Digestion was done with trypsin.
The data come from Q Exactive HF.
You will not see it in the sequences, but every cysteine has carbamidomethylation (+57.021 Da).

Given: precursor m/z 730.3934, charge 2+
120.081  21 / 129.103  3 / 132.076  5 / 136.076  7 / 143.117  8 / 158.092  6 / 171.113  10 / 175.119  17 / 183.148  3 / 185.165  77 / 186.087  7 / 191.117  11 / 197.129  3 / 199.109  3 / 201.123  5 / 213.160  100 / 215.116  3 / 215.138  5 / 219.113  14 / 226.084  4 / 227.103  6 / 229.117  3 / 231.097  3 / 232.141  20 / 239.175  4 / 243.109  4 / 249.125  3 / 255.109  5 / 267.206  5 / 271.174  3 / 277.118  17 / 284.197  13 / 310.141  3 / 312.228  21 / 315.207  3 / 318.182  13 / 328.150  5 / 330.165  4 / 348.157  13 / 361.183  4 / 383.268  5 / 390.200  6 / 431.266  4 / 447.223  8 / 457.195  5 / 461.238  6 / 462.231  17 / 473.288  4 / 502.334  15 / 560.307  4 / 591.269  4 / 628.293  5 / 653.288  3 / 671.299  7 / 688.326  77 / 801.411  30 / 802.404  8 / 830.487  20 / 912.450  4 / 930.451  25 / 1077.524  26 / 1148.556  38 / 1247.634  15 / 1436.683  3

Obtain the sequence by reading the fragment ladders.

The 2+ precursor at m/z 730.3934 corresponds to a neutral mass of 1458.772 Da.

y series, C-terminal end first, starting from the mass of water plus a proton (19.018):
y1 175.119: +156.101 = R
y2 232.141: +57.022 = G
y3 361.183: +129.042 = E
y4 462.231: +101.048 = T
y5 591.269: +129.038 = E
y6 688.326: +97.057 = P
y7 801.411: +113.085 = L/I
y8 930.451: +129.040 = E
y9 1077.524: +147.073 = F
y10 1148.556: +71.032 = A
y11 1247.634: +99.078 = V
From the last y ion up to MH+: 212.15 = possibly L/I + V (order not shown)

b series, N-terminal residue first, counted from a proton (1.007):
b2 213.160: +212.153 = possibly L/I + V (order not shown)
b3 312.228: +99.068 = V
b4 383.268: +71.040 = A

These singly charged ions give only part of the sequence: [212.153 Da]VAFELPETEGR. I and L are not distinguished.

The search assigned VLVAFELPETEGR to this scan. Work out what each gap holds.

VL weighs 212.152, for the gap of 212.153.
Calculated mass 1458.772 Da; observed 1458.772 Da.

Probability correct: 99%
Identified fragments: 213.160 [b2], 185.165 [a2], 688.326 [y6], 1148.556 [y10], 801.411 [y7], 1077.524 [y9], 930.451 [y8], 312.228 [b3], 120.081 [imm(F)], 232.141 [y2], 175.119 [y1], 462.231 [y4], 277.118 [internal FE], 1247.634 [y11], 219.113 [internal AF], 348.157 [internal AFE], 318.182 [internal VAF], 284.197 [internal LVA], 191.117 [internal AF-28], 171.113 [internal VA], 143.117 [internal VA-28], 447.223 [internal VAFE], 671.299 [y6-17], 390.200 [internal FEL], 158.092 [y1-17], 461.238 [internal AFEL], 227.103 [internal PE], 383.268 [b4], 457.195 [internal PETE], 328.150 [internal PET], 591.269 [y5], 361.183 [y3], 431.266 [internal LVAF], 912.450 [y8-18], 231.097 [internal ET], 199.109 [internal PE-28], 249.125 [internal FE-28], 310.141 [internal PET-18], 215.116 [y2-17]